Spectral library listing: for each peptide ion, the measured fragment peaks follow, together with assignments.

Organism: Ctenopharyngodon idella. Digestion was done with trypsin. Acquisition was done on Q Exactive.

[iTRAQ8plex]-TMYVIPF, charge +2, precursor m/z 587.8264
<peaks>
263.138 999 (y(2)),
700.359 679 (b(3)),
537.296 330 (b(2)),
799.427 315 (b(4)),
672.363 210 (a(3)),
136.075 155 (immonium Y),
259.093 143,
406.256 139 (b(1)),
388.245 119,
771.435 68 (a(4)),
519.288 64 (b(2)-18),
509.302 54 (a(2)),
362.229 51,
699.355 47,
201.183 43,
219.194 41,
143.101 35,
166.101 31,
682.346 31 (b(3)-18),
912.503 28 (b(5)),
166.086 27 (y(1)),
798.435 26,
536.298 25,
305.209 23 (tag ion),
217.133 22,
145.110 21,
781.420 14 (b(4)-18),
147.109 14,
203.183 12,
149.116 11,
139.086 11,
141.102 11,
142.032 10,
654.355 10,
491.291 10
</peaks>
Conf.: 90%
Also possible: [iTRAQ8plex]-TMYVLPF, 5%

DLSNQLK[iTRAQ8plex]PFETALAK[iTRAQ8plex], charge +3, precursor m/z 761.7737
<peaks>
201.123 999 (a(2)),
451.313 939 (y(1)),
522.350 811 (y(2)),
219.193 664,
305.208 586 (tag ion),
201.182 574,
229.117 486 (b(2)),
143.100 459,
1180.683 434 (y(8)),
175.119 430,
245.128 423,
635.434 412 (y(3)),
374.169 379 (PFE internal),
110.071 371,
217.133 361,
461.299 343,
183.112 326,
340.161 311,
226.118 293,
221.193 288,
145.109 276,
205.190 275,
807.513 270 (y(5)),
1327.671 267,
1103.623 262 (b(7)),
421.255 257,
223.200 254,
147.108 253,
388.283 244,
141.103 242,
593.305 241,
101.071 236 (immonium Q),
558.250 227 (b(5)),
139.086 216,
203.183 212,
141.093 207,
1190.620 205,
949.481 195,
1062.567 189,
820.440 179
</peaks>
Conf.: 99%

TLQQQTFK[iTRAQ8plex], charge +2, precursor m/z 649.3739
<peaks>
187.145 999 (a(2)),
101.072 721 (immonium Q),
451.317 639 (y(1)),
240.098 417,
598.385 377 (y(2)),
699.435 340 (y(3)),
257.125 296 (QQ internal),
201.184 293,
239.115 262,
215.139 248 (b(2)),
146.093 218,
219.194 193,
129.066 146,
827.497 134 (y(4)),
810.461 124 (y(4)-17),
343.198 118 (b(3)),
212.104 112,
533.803 112 (y(6)-17(2+)),
203.185 105,
451.194 98,
205.191 96,
305.210 94,
221.195 93,
128.082 88,
223.202 87,
139.087 84,
533.302 84 (y(6)-18(2+)),
147.109 80,
145.110 80,
469.275 71 (y(5)-18(2+)),
129.103 66,
211.120 44,
242.151 43 (LQ internal),
809.478 42 (y(4)-18),
367.174 41,
143.102 40,
368.157 38,
213.087 37,
937.540 37 (y(5)-18),
955.538 34 (y(5))
</peaks>
Conf.: 99%

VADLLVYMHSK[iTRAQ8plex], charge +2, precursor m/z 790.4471
<peaks>
286.139 999 (b(3)),
538.347 539 (y(2)),
201.183 458,
110.072 394 (immonium H),
1275.632 374,
969.508 365 (y(5)),
675.403 362 (y(3)),
376.249 350,
399.222 307 (b(4)),
361.197 287,
413.238 285 (ADLL internal),
1274.632 278,
451.313 276 (y(1)),
143.101 269,
219.193 258,
1068.572 255 (y(6)),
175.119 251,
300.154 245 (ADL internal),
512.305 220 (b(5)),
806.440 220 (y(4)),
371.226 187 (a(4)),
145.109 181,
171.112 175 (b(2)),
342.201 163 (DLL internal),
338.206 153,
229.118 147 (DL internal),
205.190 146,
227.175 134 (LL internal),
484.313 131 (a(5)),
305.212 129 (tag ion),
147.108 81,
1434.712 73,
1090.517 69,
1203.576 66,
159.091 65,
1273.683 60,
489.326 58,
403.725 57,
166.102 56,
139.087 56
</peaks>
Conf.: 99%

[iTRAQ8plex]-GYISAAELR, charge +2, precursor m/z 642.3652
<peaks>
979.521 999,
288.203 739 (y(2)),
175.119 534 (y(1)),
201.183 337,
525.294 302 (b(2)),
362.230 266 (b(1)),
996.521 213 (b(7)),
1139.621 207,
1065.526 183,
497.301 168 (a(2)),
646.350 161 (y(6)),
271.176 154 (y(2)-17),
143.101 151,
205.190 144,
1143.618 135,
796.450 129 (b(5)),
922.504 126 (y(8)),
158.091 106 (y(1)-17),
203.183 88,
759.430 85 (y(7)),
559.318 77 (y(5)),
219.192 65,
867.478 62 (b(6)),
1141.622 60,
1144.640 60,
149.115 55,
223.200 54,
961.491 50,
145.100 47,
389.718 46,
136.076 39 (immonium Y)
</peaks>
Conf.: 99%